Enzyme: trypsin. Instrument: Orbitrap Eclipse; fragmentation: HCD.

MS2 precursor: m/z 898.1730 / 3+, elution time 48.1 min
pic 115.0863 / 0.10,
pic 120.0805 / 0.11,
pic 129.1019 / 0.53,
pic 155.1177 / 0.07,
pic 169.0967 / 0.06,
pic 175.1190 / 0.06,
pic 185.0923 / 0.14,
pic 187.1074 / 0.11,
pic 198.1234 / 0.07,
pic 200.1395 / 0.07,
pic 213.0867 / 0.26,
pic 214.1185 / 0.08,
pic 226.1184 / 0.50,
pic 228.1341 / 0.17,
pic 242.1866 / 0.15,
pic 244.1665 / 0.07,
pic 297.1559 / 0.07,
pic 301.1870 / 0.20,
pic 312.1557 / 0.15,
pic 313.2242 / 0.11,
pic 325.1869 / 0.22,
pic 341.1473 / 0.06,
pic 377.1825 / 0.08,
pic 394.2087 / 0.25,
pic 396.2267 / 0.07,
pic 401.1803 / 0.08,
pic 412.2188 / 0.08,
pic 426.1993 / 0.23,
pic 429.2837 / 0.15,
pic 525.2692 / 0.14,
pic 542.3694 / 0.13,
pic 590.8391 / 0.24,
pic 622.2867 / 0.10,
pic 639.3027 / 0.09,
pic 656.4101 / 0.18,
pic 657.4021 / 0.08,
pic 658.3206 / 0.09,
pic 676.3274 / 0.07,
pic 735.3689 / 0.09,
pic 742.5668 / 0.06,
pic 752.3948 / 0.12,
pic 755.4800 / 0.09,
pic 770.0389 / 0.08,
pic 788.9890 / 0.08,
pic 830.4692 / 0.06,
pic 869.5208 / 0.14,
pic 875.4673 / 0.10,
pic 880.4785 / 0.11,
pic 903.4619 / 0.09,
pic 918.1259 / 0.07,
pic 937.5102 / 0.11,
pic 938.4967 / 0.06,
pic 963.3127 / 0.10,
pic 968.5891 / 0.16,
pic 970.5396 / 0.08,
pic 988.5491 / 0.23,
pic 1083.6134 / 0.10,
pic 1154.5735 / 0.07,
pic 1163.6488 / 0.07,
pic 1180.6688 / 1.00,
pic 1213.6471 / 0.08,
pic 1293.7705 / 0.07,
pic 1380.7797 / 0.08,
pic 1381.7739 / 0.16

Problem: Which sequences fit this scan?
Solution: IKAPSFSVSAPQVSIPDVNVNLKGPK
Reliability: 0.99

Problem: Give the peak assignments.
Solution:
m/z 120.08: F immonium
m/z 129.10: y1-H2O
m/z 169.10: internal AP
m/z 185.09: internal PS
m/z 187.11: internal SV
m/z 198.12: internal PQ-CO
m/z 200.14: internal KA
m/z 213.09: internal PD
m/z 214.12: internal VN
m/z 226.12: internal PQ
m/z 228.13: internal QV
m/z 242.19: b2
m/z 244.17: y2
m/z 297.16: internal APQ
m/z 301.19: y3
m/z 312.16: internal PDV
m/z 313.22: b3
m/z 325.19: internal PQV
m/z 396.23: internal APQV
m/z 412.22: internal PQVS
m/z 426.20: internal PDVN
m/z 429.28: y4
m/z 525.27: internal PDVNV
m/z 542.37: y5
m/z 590.84: y11²⁺
m/z 656.41: y6
m/z 755.48: y7
m/z 830.47: b8
m/z 869.52: y8
m/z 968.59: y9
m/z 970.54: b10-H2O
m/z 988.55: b10
m/z 1083.61: y10
m/z 1163.65: y11-NH3
m/z 1180.67: y11
m/z 1213.65: b12
m/z 1380.78: y13